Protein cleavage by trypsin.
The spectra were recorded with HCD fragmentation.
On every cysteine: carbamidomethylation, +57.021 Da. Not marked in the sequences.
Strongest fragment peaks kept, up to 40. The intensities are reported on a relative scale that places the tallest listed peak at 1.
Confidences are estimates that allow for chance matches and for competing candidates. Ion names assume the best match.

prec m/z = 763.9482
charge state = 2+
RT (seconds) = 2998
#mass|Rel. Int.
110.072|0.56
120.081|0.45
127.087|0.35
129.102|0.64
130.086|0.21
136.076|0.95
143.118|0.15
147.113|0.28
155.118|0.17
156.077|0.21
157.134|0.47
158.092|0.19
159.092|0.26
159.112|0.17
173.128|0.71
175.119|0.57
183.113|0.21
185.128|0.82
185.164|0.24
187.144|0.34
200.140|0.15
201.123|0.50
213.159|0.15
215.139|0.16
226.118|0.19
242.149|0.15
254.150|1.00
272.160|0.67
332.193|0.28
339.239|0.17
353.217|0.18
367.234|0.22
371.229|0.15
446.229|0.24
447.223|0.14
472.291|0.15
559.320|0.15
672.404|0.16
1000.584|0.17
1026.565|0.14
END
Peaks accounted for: -
Candidate sequences: no confident match